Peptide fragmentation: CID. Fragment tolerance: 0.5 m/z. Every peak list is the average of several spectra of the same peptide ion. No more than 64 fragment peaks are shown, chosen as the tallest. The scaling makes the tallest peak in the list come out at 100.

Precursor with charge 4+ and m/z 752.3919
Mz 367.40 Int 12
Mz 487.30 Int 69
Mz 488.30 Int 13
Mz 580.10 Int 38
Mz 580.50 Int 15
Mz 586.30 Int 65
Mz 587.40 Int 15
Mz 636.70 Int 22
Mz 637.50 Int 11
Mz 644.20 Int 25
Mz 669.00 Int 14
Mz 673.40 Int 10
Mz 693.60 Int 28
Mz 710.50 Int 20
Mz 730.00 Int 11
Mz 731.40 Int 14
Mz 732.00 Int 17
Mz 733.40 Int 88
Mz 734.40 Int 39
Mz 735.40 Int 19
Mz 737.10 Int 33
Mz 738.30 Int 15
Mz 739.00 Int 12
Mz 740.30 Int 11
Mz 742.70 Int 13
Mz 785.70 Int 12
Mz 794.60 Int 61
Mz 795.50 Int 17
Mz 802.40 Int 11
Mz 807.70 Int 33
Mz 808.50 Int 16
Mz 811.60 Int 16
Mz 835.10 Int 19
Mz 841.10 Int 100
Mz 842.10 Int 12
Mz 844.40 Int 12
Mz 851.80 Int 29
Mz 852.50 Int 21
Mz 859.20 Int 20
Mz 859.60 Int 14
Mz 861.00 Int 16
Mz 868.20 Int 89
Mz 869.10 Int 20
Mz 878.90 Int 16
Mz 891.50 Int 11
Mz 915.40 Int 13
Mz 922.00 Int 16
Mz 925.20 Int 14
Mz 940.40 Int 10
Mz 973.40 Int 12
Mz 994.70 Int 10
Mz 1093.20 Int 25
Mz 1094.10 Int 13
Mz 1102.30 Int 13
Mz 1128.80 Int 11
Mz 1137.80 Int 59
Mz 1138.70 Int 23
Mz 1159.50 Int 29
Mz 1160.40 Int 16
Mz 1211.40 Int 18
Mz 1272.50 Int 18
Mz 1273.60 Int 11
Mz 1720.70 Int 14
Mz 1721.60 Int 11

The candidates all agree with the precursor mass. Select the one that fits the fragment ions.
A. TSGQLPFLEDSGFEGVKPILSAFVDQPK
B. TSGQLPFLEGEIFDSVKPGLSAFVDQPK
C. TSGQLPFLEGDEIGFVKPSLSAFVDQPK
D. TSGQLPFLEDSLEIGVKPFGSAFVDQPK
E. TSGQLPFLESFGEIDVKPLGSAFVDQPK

B, peptide TSGQLPFLEGEIFDSVKPGLSAFVDQPK.

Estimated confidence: firm
Peak annotations:
| m/z | ion |
|---|---|
| 367.40 | y(6)^2 |
| 487.30 | y(4) or b(5) |
| 580.10 | y(11)^2 |
| 586.30 | y(5) |
| 587.40 | y(5) iso1 |
| 693.60 | y(13)^2 |
| 710.50 | b(13)^2 |
| 731.40 | b(7) |
| 733.40 | y(6) |
| 734.40 | y(6) iso1 |
| 737.10 | y(14)^2 |
| 794.60 | y(15)^2 |
| 811.60 | b(15)^2 |
| 841.10 | y(23)^3 |
| 844.40 | b(8) |
| 861.00 | b(16)^2 |
| 868.20 | y(16)^2 |
| 891.50 | y(8) |
| 925.20 | b(17)^2 |
| 940.40 | y(26)^3 |
| 973.40 | b(18)^2 or b(9) |
| 1093.20 | b(21)-18^2 |
| 1102.30 | b(21)^2 |
| 1128.80 | b(22)-18^2 |
| 1137.80 | b(22)^2 |
| 1159.50 | b(11) |
| 1160.40 | b(11) iso1 |
| 1211.40 | b(23)^2 |